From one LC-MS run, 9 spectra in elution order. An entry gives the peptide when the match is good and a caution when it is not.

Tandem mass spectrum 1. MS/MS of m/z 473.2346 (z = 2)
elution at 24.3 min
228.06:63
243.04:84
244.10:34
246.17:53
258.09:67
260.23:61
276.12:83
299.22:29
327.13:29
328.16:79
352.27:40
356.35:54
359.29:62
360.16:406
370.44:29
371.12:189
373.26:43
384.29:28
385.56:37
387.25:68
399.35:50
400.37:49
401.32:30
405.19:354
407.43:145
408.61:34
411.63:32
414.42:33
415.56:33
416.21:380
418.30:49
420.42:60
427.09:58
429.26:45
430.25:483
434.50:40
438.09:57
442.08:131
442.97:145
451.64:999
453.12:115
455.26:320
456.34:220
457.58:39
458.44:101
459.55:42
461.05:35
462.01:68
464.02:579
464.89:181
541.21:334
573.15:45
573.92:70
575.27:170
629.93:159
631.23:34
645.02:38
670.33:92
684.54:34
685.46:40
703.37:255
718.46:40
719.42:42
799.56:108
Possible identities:
* (+43.01)-AQQVAEEK - 90%
Explained intensity: 35% | Backbone bonds with an ion: 5 of 7
Peak identities:
* 243.04 = b2
* 258.09 = y2-H2O
* 276.12 = y2
* 371.12 = b3
* 387.25 = y3-H2O
* 405.19 = y3
* 416.21 = y7++
* 453.12 = b4-NH3
* 464.02 = prec-H2O++
* 541.21 = b5
* 575.27 = y5
* 670.33 = b6
* 703.37 = y6

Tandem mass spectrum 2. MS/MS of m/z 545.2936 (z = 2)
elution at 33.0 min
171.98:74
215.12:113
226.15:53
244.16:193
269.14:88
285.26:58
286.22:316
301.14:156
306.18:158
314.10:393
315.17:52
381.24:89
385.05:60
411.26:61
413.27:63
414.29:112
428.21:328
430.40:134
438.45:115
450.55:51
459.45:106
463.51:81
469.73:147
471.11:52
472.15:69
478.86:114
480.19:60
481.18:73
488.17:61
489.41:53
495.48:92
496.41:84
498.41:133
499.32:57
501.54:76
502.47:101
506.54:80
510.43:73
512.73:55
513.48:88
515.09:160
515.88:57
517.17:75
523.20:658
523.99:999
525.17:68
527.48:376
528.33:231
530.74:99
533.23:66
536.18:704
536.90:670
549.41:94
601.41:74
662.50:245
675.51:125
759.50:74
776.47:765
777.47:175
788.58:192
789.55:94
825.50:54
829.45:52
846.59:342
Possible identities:
* (+43.01)-GNVNIPAHPK - 65%
Peak identities:
* 215.12 = b2
* 226.15 = y2-H2O
* 244.16 = y2
* 286.22 = a3
* 314.10 = b3
* 381.24 = y3
* 411.26 = b4-NH3
* 428.21 = b4
* 438.45 = y8++
* 495.48 = y9++
* 523.20 = b5-H2O
* 536.18 = prec-H2O++
* 549.41 = y5
* 662.50 = y6
* 759.50 = y7-NH3
* 776.47 = y7
* 777.47 = y7 isotope
* 829.45 = b8-NH3
* 846.59 = b8

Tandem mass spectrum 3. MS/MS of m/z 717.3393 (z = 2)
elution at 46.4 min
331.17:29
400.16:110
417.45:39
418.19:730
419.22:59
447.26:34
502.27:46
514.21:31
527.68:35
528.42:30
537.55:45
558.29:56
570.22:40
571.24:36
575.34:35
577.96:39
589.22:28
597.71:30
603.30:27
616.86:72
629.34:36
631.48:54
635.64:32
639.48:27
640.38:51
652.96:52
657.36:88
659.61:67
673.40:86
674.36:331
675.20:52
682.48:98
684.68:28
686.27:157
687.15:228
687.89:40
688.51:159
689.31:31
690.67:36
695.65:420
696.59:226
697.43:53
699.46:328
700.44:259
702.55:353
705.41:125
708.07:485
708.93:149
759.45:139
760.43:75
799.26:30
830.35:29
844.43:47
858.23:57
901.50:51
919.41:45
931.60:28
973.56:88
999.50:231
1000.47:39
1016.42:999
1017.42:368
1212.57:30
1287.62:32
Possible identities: unknown

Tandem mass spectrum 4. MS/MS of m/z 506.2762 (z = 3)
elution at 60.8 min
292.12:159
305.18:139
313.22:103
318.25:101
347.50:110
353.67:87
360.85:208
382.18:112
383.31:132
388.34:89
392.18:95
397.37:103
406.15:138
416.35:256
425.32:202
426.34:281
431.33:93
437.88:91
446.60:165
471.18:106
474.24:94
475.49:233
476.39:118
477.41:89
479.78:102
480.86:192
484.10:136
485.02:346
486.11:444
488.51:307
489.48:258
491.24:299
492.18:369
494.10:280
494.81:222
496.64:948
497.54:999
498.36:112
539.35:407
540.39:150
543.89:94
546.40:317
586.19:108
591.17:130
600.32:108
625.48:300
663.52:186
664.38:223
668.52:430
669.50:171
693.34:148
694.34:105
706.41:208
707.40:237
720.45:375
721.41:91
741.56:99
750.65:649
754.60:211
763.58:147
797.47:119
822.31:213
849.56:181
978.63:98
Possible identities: no peptide assigned

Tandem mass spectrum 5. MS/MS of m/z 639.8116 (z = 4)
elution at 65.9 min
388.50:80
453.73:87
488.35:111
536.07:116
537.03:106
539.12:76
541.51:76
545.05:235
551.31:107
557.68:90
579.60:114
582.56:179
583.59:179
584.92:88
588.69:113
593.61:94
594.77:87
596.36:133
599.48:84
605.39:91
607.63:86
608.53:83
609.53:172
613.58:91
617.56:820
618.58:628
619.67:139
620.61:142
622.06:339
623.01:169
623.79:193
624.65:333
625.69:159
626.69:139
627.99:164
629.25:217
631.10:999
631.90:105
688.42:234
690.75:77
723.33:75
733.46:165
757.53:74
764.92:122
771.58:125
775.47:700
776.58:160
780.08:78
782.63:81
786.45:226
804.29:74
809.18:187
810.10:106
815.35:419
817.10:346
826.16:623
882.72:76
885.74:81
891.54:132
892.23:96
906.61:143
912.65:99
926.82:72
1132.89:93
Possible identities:
* (+43.01)-ISKDHYSYKPAETSMSAEELVK - 60%
* ISKDHYSYK(+43.01)PAETSMSAEELVK - 15%
* ISK(+43.01)DHYSYKPAETSMSAEELVK - 10%
Peak identities (first sequence):
* 388.50 = y7++
* 488.35 = y4
* 583.59 = b9++
* 599.48 = y5-H2O
* 617.56 = y5
* 624.65 = b5
* 625.69 = b5 isotope
* 688.42 = y6
* 757.53 = y7-H2O
* 775.47 = y7
* 776.58 = y7 isotope
* 782.63 = b13++
* 804.29 = b21+++
* 817.10 = b14-H2O++
* 826.16 = b14++
* 882.72 = b15-H2O++
* 885.74 = y16++
* 891.54 = b15++
* 906.61 = y8

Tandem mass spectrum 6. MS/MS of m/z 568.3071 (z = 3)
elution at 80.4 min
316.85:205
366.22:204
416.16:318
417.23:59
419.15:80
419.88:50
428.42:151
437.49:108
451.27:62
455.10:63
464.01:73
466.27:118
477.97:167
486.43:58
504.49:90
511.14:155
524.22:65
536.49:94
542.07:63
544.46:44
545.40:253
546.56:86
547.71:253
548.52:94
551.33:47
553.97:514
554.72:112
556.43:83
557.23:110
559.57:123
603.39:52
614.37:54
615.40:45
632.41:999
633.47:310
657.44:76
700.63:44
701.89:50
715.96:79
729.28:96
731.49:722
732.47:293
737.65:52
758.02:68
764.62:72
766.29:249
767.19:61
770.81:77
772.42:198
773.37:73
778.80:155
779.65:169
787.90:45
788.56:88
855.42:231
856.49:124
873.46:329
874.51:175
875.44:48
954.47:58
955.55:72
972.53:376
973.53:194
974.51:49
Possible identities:
* (+43.01)-ETNRIDTVVSELRK - 85%
Explained intensity: 63% | Backbone bonds with an ion: 8 of 13
Peak identities:
* 316.85 = y5++
* 416.16 = y7++ or y3
* 428.42 = b7-H2O++
* 437.49 = b7++
* 466.27 = y8++
* 511.14 = y13+++
* 536.49 = b9++
* 545.40 = y4
* 546.56 = y4 isotope
* 614.37 = y5-H2O
* 632.41 = y5
* 633.47 = y5 isotope
* 657.44 = b5
* 731.49 = y6
* 732.47 = y6 isotope
* 766.29 = y13++
* 772.42 = b6
* 773.37 = b6 isotope
* 778.80 = b13++
* 855.42 = b7-H2O
* 856.49 = b7-H2O isotope
* 873.46 = b7
* 874.51 = b7 isotope
* 954.47 = b8-H2O
* 972.53 = b8
* 973.53 = b8 isotope

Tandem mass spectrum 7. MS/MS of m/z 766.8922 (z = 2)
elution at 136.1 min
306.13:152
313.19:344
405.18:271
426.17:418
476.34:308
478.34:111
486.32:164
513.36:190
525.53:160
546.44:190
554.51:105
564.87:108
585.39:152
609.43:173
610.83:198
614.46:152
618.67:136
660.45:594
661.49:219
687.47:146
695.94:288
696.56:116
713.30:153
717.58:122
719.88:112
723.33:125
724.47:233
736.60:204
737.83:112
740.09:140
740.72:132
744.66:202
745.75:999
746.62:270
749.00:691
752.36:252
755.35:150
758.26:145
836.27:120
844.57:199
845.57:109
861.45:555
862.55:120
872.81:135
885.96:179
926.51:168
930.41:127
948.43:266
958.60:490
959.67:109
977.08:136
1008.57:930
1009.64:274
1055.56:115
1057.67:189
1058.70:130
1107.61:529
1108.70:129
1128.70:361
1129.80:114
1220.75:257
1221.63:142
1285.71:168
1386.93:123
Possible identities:
* (+43.01)-GIVLVFHDMTETK - 75%
Peak identities:
* 313.19 = b3
* 426.17 = b4
* 478.34 = y4
* 525.53 = b5
* 554.51 = y9++
* 609.43 = y5
* 660.45 = y11++
* 724.47 = y6
* 758.26 = prec-H2O++
* 861.45 = y7
* 862.55 = y7 isotope
* 1008.57 = y8
* 1009.64 = y8 isotope
* 1055.56 = b9
* 1107.61 = y9
* 1108.70 = y9 isotope
* 1220.75 = y10
* 1221.63 = y10 isotope
* 1285.71 = b11
* 1386.93 = b12

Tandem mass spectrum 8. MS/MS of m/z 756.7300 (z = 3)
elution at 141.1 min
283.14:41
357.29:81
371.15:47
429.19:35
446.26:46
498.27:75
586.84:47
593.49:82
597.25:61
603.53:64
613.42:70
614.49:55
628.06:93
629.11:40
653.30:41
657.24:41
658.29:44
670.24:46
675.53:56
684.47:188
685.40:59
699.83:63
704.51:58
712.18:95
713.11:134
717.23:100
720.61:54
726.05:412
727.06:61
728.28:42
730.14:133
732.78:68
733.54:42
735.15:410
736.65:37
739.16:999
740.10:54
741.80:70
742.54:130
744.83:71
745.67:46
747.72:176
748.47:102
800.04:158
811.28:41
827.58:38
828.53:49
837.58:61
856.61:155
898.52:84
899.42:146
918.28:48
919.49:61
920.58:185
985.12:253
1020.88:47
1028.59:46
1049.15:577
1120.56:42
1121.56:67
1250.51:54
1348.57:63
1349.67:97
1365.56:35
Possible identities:
* (+43.01)-QGAEQIEAILASFRQNPPQK - 30%
Peak identities:
* 283.14 = b3-NH3
* 429.19 = b4
* 586.84 = y10++
* 628.06 = b12++
* 653.30 = b6-NH3
* 670.24 = b6
* 735.15 = y13++
* 800.04 = y14++
* 856.61 = y15++
* 920.58 = y16++
* 985.12 = y17++
* 1049.15 = y19++

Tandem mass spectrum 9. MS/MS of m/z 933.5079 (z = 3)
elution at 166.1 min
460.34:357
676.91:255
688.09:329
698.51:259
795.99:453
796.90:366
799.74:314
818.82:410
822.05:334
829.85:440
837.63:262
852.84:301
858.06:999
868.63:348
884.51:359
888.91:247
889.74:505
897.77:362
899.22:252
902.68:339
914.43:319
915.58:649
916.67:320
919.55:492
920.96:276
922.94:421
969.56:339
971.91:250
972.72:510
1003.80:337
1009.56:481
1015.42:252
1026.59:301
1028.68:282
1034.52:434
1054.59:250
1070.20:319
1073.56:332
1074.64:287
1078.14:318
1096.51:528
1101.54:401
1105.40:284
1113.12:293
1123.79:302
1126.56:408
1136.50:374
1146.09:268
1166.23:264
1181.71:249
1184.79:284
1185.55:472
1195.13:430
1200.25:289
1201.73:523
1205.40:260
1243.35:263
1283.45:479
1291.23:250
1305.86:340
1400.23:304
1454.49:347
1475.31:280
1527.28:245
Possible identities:
* TAILIDDIIDTAGTITLAANALVEN(+0.98)GAK - 35%
Peak identities:
* 698.51 = b14-H2O++
* 972.72 = y20++
* 1034.52 = b21++
* 1184.79 = b11
* 1205.40 = b24++
* 1291.23 = b26++

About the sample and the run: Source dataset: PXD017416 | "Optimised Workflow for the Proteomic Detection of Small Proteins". Sample source (organism): Bacillus subtilis subsp. subtilis str. 168. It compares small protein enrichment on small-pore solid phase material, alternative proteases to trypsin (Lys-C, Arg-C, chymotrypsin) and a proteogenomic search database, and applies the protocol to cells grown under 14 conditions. Cells sonicated; optional small-protein enrichment on 8.5 nm pore styrene-divinylbenzene resin; TCEP/iodoacetamide; digestion with trypsin, Lys-C or Arg-C (RapiGest in main experiment); C18 tips; nanoLC C18 20 cm; top20 CID on Orbitrap Elite or top10 HCD on Q Exactive. The sample: strain: 168 trp+; material: cells; extract: Lys-C digest; method: LTQ Orbitrap Elite, CID. Digestion enzyme: trypsin. Ion dissociation was performed by CID. Fragment masses are of low resolution, good to about 0.5 m/z.